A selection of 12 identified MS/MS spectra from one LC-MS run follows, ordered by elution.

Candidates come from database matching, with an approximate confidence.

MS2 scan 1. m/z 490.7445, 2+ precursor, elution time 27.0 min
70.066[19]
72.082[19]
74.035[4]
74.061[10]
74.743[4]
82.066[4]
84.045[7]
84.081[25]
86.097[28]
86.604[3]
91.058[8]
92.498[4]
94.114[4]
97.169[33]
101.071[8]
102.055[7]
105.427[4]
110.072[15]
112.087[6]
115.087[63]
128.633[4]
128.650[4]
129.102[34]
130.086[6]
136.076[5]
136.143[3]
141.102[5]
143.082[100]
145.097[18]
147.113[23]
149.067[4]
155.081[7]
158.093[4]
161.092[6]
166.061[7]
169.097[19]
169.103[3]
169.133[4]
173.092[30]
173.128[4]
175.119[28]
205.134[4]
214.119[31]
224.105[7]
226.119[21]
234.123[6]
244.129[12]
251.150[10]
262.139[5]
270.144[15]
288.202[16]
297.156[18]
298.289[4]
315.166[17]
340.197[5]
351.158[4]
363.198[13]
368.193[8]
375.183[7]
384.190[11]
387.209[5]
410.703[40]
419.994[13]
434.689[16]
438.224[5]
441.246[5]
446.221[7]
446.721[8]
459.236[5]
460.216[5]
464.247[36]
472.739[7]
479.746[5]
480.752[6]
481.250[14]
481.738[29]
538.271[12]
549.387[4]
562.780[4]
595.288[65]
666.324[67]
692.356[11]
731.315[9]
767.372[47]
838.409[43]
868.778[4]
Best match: AAATAMTTSR [confident]
Labelled peaks: 143.08: b2, 666.32: y6, 595.29: y5, 115.09: a2, 767.37: y7, 838.41: y8, 410.70: y8-H2O++, 464.25: y4, 214.12: b3, 173.09: internal AT, 481.74: precursor-H2O++, 175.12: y1, 226.12: internal AAT-H2O, 145.10: internal AT-CO, 297.16: b4-H2O, 315.17: b4, 363.20: y3, 244.13: internal AAT, 384.19: y7++, 74.06: Imm-T, 368.19: b5-H2O, 155.08: internal AT-H2O, 446.22: y9-H2O++, 375.18: y7-H2O++, 112.09: Imm-R-NH3, 158.09: y1-NH3

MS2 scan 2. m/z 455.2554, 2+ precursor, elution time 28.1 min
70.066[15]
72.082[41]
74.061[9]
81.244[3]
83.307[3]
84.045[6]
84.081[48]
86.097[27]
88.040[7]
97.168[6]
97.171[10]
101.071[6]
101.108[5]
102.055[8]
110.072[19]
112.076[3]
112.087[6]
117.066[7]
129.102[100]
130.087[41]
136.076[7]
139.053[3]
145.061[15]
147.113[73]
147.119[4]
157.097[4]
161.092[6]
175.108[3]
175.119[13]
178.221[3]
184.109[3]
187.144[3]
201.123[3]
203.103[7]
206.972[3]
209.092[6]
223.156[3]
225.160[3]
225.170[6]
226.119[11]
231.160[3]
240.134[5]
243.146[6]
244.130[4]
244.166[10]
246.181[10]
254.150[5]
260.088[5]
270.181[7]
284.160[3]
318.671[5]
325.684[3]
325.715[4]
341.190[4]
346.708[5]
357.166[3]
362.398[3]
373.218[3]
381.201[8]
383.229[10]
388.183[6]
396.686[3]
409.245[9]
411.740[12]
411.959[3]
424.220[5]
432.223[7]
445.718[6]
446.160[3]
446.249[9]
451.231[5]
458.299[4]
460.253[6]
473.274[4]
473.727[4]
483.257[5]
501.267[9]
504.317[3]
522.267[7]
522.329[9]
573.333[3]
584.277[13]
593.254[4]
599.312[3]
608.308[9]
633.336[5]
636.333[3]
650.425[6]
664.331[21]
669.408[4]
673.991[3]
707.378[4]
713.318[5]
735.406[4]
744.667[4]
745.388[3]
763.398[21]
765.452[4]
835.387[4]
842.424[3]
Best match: SGDKIYVK [confident]
Labelled peaks: 129.10: y1-H2O, 147.11: y1, 84.08: Imm-K-NH3, 72.08: Imm-V, 130.09: y1-NH3, 86.10: Imm-L/I, 664.33: b6, 763.40: b7, 145.06: b2, 411.74: y7++, 246.18: y2, 383.23: y6++, 409.25: y3, 446.25: precursor-H2O++, 522.33: y4, 501.27: b5, 117.07: a2, 88.04: Imm-D, 136.08: Imm-Y, 388.18: b4, 650.43: y5, 101.11: Imm-K, 483.26: b5-H2O, 260.09: b3, 765.45: y6, 735.41: a7, 473.27: a5, 325.72: y5++, 636.33: a6, 745.39: b7-H2O, 504.32: y4-H2O

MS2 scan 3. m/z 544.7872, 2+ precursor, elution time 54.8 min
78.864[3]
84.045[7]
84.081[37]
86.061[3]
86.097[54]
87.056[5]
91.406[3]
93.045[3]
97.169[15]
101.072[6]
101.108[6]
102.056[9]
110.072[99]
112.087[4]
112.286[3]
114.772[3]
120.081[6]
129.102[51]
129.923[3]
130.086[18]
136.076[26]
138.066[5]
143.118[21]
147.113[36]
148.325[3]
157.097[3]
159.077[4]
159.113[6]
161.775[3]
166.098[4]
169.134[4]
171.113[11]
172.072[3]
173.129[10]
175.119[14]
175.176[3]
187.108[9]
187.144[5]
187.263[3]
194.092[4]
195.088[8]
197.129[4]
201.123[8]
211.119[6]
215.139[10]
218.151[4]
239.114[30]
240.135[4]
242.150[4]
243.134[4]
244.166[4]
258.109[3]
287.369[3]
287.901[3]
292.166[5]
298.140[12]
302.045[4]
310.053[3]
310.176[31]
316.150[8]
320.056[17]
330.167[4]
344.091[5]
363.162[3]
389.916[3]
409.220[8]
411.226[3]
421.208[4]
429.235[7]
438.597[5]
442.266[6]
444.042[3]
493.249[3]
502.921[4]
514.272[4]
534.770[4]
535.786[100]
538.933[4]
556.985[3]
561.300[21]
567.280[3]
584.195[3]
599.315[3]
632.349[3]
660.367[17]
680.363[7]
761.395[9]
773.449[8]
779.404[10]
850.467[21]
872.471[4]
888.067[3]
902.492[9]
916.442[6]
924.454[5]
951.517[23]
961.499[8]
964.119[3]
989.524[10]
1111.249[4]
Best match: HTGIIQEYK [fairly confident]
Labelled peaks: 535.79: precursor-H2O++, 110.07: Imm-H, 86.10: Imm-L/I, 129.10: y1-H2O, 84.08: Imm-K-NH3, 147.11: y1, 310.18: y2, 239.11: b2, 136.08: Imm-Y, 951.52: y8, 143.12: internal GI-CO, 850.47: y7, 130.09: y1-NH3, 171.11: internal GI, 779.40: b7, 761.40: b7-H2O, 102.06: Imm-E, 409.22: b4, 84.05: Imm-E-H2O, 680.36: y5, 101.07: Imm-Q, 211.12: a2, 101.11: Imm-K, 924.45: b8-H2O, 292.17: y2-H2O, 242.15: internal IQ, 421.21: y3-H2O, 159.08: internal TG, 632.35: b6-H2O, 567.28: y4, 258.11: internal QE

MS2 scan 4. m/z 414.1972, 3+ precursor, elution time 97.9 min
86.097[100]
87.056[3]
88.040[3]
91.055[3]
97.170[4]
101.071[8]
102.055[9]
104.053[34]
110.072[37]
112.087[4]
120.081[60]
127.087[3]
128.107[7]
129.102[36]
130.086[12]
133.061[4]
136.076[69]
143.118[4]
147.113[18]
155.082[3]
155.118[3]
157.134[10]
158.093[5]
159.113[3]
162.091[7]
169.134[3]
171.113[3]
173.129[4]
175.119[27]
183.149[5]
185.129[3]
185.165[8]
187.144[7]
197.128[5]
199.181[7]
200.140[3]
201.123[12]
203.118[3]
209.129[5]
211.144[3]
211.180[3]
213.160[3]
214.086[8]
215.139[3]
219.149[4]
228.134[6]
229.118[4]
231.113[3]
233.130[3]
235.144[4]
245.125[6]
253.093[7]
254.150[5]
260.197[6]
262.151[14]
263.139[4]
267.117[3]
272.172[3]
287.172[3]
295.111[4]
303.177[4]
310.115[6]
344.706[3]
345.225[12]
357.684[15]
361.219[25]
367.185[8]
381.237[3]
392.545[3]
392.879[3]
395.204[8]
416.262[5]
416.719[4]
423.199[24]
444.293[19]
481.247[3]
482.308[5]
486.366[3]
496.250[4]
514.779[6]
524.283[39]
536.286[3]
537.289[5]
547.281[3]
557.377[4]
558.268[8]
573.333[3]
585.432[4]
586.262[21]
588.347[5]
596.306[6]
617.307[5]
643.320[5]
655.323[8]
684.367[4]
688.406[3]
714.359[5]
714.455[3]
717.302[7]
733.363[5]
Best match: HDGLYMYVSR [confident]
Labelled peaks: 86.10: Imm-L/I, 136.08: Imm-Y, 524.28: y4, 110.07: Imm-H, 104.05: Imm-M, 175.12: y1, 361.22: y3, 423.20: b4, 586.26: b5, 262.15: y2, 558.27: a5, 395.20: a4, 655.32: y5, 253.09: b2, 717.30: b6, 310.12: b3, 245.13: y2-NH3, 158.09: y1-NH3, 263.14: internal YV, 295.11: internal YM, 112.09: Imm-R-NH3, 143.12: internal GL-CO, 235.14: internal YV-CO, 88.04: Imm-D, 267.12: internal YM-CO, 171.11: internal GL
Looks chimeric with: DLKAQQLVAVR (3+, m/z 414.25): 229.12: b2, 345.23: y3, 444.29: y4, 557.38: y5, 684.37: b6

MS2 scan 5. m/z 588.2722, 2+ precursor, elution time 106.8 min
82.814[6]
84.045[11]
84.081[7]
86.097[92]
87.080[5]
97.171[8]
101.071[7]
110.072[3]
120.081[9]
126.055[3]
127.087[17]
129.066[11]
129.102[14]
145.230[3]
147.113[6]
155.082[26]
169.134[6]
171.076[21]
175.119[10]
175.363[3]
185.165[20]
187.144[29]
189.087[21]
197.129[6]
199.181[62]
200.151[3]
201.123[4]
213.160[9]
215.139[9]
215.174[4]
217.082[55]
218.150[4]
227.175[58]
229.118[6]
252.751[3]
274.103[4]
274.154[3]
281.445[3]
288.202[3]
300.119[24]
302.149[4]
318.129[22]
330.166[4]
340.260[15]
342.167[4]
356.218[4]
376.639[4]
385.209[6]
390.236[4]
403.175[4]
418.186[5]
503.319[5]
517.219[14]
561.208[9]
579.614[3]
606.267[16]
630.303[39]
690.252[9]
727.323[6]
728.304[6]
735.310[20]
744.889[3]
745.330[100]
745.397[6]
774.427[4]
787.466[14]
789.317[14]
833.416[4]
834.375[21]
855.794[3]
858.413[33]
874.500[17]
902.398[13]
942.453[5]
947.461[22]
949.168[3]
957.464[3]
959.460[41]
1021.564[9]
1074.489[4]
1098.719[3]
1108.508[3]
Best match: TDTIDINC(nem)R [confident]
Labelled peaks: 745.33: y5, 86.10: Imm-L/I, 217.08: b2, 959.46: y7, 630.30: y4, 858.41: y6, 187.14: internal TI-CO, 300.12: b3-H2O, 318.13: b3, 189.09: a2, 517.22: y3, 175.12: y1, 215.14: internal TI, 727.32: y5-H2O, 728.30: y5-NH3, 197.13: internal TI-H2O, 229.12: internal ID, 330.17: internal DTI, 201.12: internal ID-CO, 1074.49: y8, 403.18: y2

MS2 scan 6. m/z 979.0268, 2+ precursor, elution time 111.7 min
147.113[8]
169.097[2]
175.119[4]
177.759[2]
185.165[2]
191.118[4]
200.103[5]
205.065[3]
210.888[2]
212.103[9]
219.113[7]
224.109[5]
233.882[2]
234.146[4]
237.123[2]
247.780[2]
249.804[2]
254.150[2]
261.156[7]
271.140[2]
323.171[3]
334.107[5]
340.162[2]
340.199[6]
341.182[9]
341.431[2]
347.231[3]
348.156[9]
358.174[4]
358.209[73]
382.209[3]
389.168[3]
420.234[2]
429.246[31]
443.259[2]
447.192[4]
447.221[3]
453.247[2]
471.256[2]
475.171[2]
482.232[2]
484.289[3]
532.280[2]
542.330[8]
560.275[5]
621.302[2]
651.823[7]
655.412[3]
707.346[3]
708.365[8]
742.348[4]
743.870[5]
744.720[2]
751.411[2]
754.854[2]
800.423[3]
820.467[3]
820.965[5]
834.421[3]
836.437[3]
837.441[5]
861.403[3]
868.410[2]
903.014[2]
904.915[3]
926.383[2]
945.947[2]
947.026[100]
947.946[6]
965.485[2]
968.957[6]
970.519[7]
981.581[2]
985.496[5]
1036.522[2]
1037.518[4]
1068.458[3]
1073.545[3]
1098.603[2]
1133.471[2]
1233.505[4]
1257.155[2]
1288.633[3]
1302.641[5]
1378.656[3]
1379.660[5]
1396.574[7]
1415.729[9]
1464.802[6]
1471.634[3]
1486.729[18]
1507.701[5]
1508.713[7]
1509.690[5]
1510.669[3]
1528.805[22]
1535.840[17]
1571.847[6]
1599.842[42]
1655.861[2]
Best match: STEALM(ox)ATRPEVIIAPNK [fairly confident]
Labelled peaks: 947.03: precursor-CH4SO++, 358.21: y3, 1599.84: b15, 429.25: y4, 1528.81: b14, 1535.84: b15-CH4SO, 341.18: y3-NH3, 1415.73: b13, 147.11: y1, 542.33: y5, 708.37: b13++, 651.82: b12++, 261.16: y2, 970.52: precursor-NH3++, 1464.80: b14-CH4SO, 340.20: y3-H2O, 1571.85: a15, 1302.64: b12, 820.97: y15++ iso1, 655.41: y6, 389.17: b4, 820.47: y15++, 800.42: b15++
Looks chimeric with: M(ox)GEIIYTEDSTSSGM(ox)FR (2+, m/z 978.42): 175.12: y1, 205.07: b2, 334.11: b3, 447.19: b4, 560.28: b5, 1068.46: b9, 1233.51: y11, 1396.57: y12

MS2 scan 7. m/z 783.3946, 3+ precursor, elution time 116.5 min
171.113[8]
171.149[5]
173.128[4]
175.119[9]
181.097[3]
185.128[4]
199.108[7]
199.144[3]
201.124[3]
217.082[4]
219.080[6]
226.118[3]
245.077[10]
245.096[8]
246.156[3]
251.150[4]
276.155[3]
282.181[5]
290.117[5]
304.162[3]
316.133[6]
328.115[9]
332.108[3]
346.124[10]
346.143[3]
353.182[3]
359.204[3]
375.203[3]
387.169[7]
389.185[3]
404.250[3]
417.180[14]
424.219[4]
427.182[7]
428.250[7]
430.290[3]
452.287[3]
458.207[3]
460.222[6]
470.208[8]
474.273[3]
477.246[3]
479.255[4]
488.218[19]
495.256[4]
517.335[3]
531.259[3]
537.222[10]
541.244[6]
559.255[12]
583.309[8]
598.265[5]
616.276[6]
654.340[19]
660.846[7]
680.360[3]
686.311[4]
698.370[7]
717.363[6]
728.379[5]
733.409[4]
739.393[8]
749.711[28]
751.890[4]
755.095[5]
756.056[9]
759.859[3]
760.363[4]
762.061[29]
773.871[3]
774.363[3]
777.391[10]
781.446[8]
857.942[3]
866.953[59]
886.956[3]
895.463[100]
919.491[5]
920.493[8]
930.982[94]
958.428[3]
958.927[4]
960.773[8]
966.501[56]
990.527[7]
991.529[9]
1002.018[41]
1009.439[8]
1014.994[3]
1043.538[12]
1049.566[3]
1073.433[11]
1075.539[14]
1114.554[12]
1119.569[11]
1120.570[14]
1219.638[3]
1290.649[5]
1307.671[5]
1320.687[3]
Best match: TPM(ox)AAAGPASGIPSGSSSFVEVRR [fairly confident]
Labelled peaks: 895.46: y18++, 930.98: y19++, 866.95: y17++, 966.50: y20++, 1002.02: y21++, 762.06: precursor-CH4SO+++, 749.71: y23+++, 654.34: y12++, 488.22: b5, 417.18: b4, 1075.54: y22++, 1043.54: y22-CH4SO++, 559.26: b6, 777.39: precursor-H2O+++, 175.12: y1, 171.11: a2, 470.21: b5-H2O, 739.39: y14++, 245.10: internal PM(ox), 199.11: b2, 387.17: internal PM(ox)AA, 541.24: b6-H2O, 316.13: internal PM(ox)A, 616.28: b7, 717.36: y22+++, 219.08: internal M(ox)A, 460.22: a5, 290.12: internal M(ox)AA, 1290.65: y12-NH3, 598.27: b7-H2O, 1307.67: y12, 495.26: b6-CH4SO, 424.22: b5-CH4SO, 181.10: b2-H2O, 389.19: a4, 458.21: internal PM(ox)AAA, 353.18: b4-CH4SO, 346.14: b3, 857.94: y17-H2O++, 430.29: y3, 226.12: internal AGP, 886.96: y18-NH3++, 531.26: a6

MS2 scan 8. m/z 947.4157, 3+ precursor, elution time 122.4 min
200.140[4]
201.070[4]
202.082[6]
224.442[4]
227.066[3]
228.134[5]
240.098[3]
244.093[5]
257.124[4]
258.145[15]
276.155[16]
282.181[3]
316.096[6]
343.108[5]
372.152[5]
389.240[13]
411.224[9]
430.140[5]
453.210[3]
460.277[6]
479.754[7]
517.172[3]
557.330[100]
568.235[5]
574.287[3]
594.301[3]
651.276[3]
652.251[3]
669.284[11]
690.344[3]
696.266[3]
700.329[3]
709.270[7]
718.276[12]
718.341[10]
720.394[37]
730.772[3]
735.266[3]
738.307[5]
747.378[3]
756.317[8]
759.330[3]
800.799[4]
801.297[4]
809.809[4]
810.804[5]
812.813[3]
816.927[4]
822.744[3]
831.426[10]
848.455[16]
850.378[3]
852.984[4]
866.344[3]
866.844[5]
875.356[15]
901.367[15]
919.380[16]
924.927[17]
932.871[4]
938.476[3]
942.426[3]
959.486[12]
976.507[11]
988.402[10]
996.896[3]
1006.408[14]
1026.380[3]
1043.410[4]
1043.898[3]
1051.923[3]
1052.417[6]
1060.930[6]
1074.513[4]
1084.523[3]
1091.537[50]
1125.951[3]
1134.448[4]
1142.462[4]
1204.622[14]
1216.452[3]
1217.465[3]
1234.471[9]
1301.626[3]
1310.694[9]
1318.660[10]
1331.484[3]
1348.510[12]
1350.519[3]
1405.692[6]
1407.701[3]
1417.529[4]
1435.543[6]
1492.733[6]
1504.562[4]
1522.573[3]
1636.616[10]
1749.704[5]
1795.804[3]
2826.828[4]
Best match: SVEHDTSYSC(nem)NSSNLDQQYPALEK [confident]
Labelled peaks: 557.33: y5, 1091.54: y9, 720.39: y6, 919.38: b8, 276.16: y2, 848.46: y7, 258.15: y2-H2O, 901.37: b8-H2O, 875.36: b15++, 1204.62: y10, 1006.41: b9, 389.24: y3, 959.49: y8-NH3, 718.28: b12++, 1348.51: b11, 976.51: y8, 669.28: b6, 1318.66: y11, 831.43: y7-NH3, 1636.62: b14, 988.40: b9-H2O, 411.22: internal PALE, 1234.47: b10, 756.32: b7, 709.27: b12-H2O++, 479.75: y8-H2O++, 460.28: y4, 1060.93: b18++, 1405.69: y12, 1492.73: y13, 1435.54: b12, 202.08: internal NS, 1052.42: b18-NH3++, 316.10: internal SC(nem), 372.15: internal DQQ, 343.11: internal C(nem)N, 568.24: b5, 866.84: b15-NH3++, 430.14: internal SC(nem)N, 738.31: b7-H2O, 244.09: internal DQ, 228.13: internal NL, 1749.70: b15, 1142.46: b19++, 1074.51: y9-NH3, 1504.56: b13-H2O, 809.81: b14-H2O++, 257.12: internal QQ, 932.87: b16++, 200.14: internal NL-CO, 1417.53: b12-H2O, 1522.57: b13, 1051.92: b18-H2O++, 1217.47: b10-H2O iso1, 517.17: internal SC(nem)NS, 651.28: b6-H2O, 1331.48: b11-NH3, 996.90: b17++, 282.18: internal PAL, 866.34: b15-H2O++, 594.30: y10-NH3++, 453.21: b4, 1216.45: b10-H2O

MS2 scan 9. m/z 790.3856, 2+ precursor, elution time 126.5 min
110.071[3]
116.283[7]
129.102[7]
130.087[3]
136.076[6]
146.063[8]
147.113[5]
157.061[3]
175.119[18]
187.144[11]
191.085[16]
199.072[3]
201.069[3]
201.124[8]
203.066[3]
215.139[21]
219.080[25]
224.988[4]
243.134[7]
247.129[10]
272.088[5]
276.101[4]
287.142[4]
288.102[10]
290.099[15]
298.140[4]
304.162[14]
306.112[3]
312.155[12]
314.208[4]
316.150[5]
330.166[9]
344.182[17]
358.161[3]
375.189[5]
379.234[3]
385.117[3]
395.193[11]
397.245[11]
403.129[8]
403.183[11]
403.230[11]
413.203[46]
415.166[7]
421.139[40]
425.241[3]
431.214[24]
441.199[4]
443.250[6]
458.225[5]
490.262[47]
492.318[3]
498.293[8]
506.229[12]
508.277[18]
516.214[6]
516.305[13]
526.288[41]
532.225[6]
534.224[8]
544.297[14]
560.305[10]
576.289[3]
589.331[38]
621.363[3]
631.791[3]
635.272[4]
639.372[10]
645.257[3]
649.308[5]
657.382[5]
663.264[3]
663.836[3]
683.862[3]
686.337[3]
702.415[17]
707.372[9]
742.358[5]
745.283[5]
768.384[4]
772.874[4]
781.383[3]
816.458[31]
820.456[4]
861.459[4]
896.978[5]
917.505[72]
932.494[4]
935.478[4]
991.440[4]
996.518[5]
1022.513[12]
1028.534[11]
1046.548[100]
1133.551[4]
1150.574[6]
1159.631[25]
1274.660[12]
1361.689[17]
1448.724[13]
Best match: MSSDIETNIVSVER [confident]
Labelled peaks: 1046.55: y9, 917.51: y8, 490.26: y4, 421.14: b4, 589.33: y5, 816.46: y7, 219.08: b2, 1159.63: y10, 215.14: internal IE-CO, 175.12: y1, 344.18: internal IET, 702.42: y6, 1361.69: y12, 191.09: a2, 290.10: internal SSD, 304.16: y2, 1448.72: y13, 506.23: a5, 1274.66: y11, 1028.53: y9-H2O, 403.18: internal SSDI, 403.23: y3, 288.10: b3-H2O, 534.22: b5, 403.13: b4-H2O, 243.13: internal IE, 516.21: b5-H2O, 272.09: internal SSD-H2O, 316.15: internal SDI, 458.23: internal IETN, 991.44: b9, 635.27: a6, 298.14: internal SDI-H2O, 203.07: internal SD, 358.16: internal DIE, 201.07: b2-H2O, 663.26: b6, 306.11: b3, 645.26: b6-H2O, 781.38: precursor-H2O++

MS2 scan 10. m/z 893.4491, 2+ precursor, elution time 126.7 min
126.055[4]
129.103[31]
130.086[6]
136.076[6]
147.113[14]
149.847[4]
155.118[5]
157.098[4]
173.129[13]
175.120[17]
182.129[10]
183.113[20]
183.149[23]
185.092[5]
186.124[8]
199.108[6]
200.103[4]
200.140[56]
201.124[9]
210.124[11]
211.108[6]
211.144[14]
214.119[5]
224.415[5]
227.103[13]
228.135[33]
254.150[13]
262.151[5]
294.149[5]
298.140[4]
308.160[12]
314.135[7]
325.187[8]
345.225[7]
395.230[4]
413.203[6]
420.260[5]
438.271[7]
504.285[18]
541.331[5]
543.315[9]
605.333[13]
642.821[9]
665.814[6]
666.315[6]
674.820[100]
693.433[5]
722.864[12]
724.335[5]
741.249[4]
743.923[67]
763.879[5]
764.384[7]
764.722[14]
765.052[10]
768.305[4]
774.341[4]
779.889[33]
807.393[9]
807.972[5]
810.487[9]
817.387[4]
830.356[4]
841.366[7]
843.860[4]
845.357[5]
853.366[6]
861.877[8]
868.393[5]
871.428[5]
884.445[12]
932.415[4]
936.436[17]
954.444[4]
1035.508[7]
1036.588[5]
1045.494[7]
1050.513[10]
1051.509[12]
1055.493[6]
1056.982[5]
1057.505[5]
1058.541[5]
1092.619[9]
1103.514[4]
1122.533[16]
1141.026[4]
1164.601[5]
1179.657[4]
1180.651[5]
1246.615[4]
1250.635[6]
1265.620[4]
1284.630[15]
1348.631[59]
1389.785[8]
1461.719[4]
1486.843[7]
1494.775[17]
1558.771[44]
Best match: QVPLPESVESDTPIM(ox)K [confident]
Labelled peaks: 674.82: y12++, 1348.63: y12, 200.14: a2, 1558.77: y14, 779.89: y14++, 228.14: b2, 129.10: y1-H2O, 183.15: internal PL-CO, 504.29: y4, 1494.78: y14-CH4SO, 936.44: y8, 1122.53: y10, 1284.63: y12-CH4SO, 211.14: internal PL, 147.11: y1, 605.33: y5, 227.10: internal PE, 308.16: b3-NH3, 884.45: precursor-H2O++, 210.12: b2-H2O, 642.82: y12-CH4SO++, 807.39: y7, 325.19: b3, 1035.51: y9, 438.27: b4, 314.14: internal PES, 199.11: internal TP, 666.32: y12-H2O++ iso1, 413.20: internal PESV, 665.81: y12-H2O++, 211.11: b2-NH3, 130.09: y1-NH3, 420.26: b4-H2O, 294.15: y2, 1058.54: y10-CH4SO, 1461.72: y13

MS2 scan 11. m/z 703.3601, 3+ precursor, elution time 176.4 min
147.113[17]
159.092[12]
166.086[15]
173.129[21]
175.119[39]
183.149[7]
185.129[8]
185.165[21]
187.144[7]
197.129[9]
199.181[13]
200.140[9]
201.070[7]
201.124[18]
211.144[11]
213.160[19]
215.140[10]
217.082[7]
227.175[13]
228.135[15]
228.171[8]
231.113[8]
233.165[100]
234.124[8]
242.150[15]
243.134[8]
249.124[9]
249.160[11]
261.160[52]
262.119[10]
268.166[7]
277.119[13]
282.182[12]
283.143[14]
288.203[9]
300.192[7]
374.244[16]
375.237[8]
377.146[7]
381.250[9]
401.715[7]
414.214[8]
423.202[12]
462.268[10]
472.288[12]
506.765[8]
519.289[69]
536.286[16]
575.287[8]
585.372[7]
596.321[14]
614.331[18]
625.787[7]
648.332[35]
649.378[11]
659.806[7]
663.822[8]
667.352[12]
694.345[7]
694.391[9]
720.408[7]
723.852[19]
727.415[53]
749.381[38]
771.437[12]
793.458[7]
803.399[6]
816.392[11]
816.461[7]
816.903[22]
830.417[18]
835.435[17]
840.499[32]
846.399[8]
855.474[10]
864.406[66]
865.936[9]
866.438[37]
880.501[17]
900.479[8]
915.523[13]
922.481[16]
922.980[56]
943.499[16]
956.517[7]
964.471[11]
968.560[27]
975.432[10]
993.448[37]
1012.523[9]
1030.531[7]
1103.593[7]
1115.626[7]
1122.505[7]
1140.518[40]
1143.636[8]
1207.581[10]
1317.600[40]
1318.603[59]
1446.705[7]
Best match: YLHSLLIQFEDTEGSSIR [confident]
Labelled peaks: 519.29: y5, 864.41: y8, 727.42: b6, 1140.52: y10, 175.12: y1, 749.38: y7, 993.45: y9, 648.33: y6, 840.50: b7, 968.56: b8, 614.33: b5, 596.32: b5-H2O, 249.16: a2, 975.43: y9-H2O, 462.27: y4, 288.20: y2, 414.21: b3, 375.24: y3, 846.40: y8-H2O, 1115.63: b9, 1122.51: y10-H2O, 625.79: y11-H2O++

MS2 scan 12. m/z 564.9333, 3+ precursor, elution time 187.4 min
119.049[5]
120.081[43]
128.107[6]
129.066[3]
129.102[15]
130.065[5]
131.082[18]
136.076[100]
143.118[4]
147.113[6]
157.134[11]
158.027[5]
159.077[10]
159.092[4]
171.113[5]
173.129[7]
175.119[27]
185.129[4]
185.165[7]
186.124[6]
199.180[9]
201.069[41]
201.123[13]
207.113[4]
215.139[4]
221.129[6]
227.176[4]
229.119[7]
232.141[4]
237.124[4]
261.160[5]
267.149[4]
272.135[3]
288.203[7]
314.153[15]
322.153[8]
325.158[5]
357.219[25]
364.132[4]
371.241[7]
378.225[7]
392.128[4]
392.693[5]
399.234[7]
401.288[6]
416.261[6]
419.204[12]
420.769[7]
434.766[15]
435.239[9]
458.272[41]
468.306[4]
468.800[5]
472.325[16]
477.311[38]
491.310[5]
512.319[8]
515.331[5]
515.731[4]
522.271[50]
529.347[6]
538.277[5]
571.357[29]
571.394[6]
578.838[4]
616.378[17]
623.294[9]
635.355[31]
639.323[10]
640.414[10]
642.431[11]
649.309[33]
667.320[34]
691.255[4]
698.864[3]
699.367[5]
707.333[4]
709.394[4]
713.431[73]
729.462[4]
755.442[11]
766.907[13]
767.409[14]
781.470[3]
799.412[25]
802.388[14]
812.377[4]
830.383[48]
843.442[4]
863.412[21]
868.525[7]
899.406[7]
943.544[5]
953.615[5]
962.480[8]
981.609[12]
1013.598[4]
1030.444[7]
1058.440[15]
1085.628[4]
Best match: RDFFTYC(nem)LSLM(ox)R [confident]
Labelled peaks: 136.08: Imm-Y, 522.27: y4, 830.38: b6, 120.08: Imm-F, 458.27: y4-CH4SO, 667.32: b5, 649.31: b5-H2O, 635.36: y5, 571.36: y5-CH4SO, 175.12: y1, 799.41: y6-CH4SO, 863.41: y6, 1058.44: b7, 802.39: a6, 419.20: b3, 639.32: a5, 435.24: y3, 962.48: y7-CH4SO, 322.15: y2, 1030.44: a7, 371.24: y3-CH4SO, 325.16: b5-H2O++, 812.38: b6-H2O, 272.14: b2
Looks chimeric with: RLELKDLLPTVLQR (3+, m/z 565.35): 399.23: b3, 416.26: y3, 512.32: b4, 515.33: y4, 616.38: y5, 640.41: b5, 713.43: y6, 755.44: b6, 868.53: b7, 981.61: b8

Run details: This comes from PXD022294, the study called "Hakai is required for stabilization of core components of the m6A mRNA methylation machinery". The sample originates from Drosophila melanogaster. Sample details: strain: S2R+; material: cells; genotype: control knockdown (lacZ dsRNA). Enzymatic digestion was performed using trypsin. Mass spectrometer Q Exactive Plus, fragmentation HCD.